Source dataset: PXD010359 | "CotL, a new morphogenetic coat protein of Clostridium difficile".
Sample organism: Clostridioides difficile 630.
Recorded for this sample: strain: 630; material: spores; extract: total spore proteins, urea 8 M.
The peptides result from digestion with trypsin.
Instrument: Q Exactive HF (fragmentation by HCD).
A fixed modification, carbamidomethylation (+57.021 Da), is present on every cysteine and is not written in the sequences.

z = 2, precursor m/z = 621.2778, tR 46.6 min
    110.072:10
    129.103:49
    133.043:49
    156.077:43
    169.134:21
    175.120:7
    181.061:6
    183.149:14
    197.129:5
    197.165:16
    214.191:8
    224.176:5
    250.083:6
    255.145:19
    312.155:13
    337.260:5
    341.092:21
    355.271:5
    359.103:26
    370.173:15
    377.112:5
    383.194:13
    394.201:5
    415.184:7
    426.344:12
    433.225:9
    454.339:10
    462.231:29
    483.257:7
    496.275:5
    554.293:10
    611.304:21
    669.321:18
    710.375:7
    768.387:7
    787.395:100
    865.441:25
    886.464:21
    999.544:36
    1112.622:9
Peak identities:
mz,ion
156.077,y1
255.145,y2
370.173,y3
483.257,y4
554.293,y5
669.321,y6
768.387,y7
865.441,y8
433.225,y8++
377.112,b3
359.103,b3-H2O
312.155,int PVD
383.194,int PVDA
415.184,int DAID
496.275,int PVDAI
611.304,int PVDAID
110.072,immonium H
133.043,immonium C(cam)
Call: ESCPVDAIDVH (near certain)
Elemental formula: C51H80N14O20S | Monoisotopic mass: 1240.5394 Da | Species: Clostridioides difficile | Measured neutral mass: 1240.541 Da
Likely also present: KILVPIDGTER (2+), giving y1 175.120, b3 355.271, b4 454.339, y4 462.231, y7 787.395, y8 886.464, y9 999.544